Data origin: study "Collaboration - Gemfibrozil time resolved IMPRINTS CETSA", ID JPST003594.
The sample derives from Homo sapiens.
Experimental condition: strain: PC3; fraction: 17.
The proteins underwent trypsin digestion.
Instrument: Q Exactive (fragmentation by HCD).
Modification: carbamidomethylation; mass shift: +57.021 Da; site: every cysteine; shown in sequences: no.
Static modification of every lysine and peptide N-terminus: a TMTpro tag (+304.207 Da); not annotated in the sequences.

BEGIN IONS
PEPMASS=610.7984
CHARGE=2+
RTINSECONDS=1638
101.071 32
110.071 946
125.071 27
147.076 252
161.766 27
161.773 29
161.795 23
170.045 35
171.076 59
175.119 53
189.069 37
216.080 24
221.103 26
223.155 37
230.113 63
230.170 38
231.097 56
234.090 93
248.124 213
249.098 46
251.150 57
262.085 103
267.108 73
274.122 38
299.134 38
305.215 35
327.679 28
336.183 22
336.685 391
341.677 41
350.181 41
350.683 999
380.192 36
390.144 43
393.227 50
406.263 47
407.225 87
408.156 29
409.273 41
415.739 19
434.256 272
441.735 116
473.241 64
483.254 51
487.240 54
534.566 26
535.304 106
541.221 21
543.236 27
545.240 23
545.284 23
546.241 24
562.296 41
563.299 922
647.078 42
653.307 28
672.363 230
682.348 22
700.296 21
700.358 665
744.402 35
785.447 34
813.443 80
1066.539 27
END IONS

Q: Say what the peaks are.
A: y1 +Q (147.076), y2 +T (248.124), y3 +C (408.156), b1 +E (434.256), b2 +E (563.299), b3 +H (700.358), b4 +L (813.443), b4^2 (407.225), b5^2 +C (487.240), y2-18 (230.113), y2-17 (231.097), y3-18 (390.144), b2-18 (545.284), b3-18 (682.348), a1 (406.263), a2 (535.304), a3 (672.363), a4 (785.447), HL-28 internal (223.155), CT-28 internal (234.090), EH-18 internal (249.098), HL internal (251.150), CT internal (262.085), EH internal (267.108), LC internal (274.122), EHL internal (380.192), imm Q (101.071), imm H (110.071), whole tag (305.215)

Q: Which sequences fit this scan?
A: EEHLCTQ
Chance of being right: 0.99
Other contenders: none close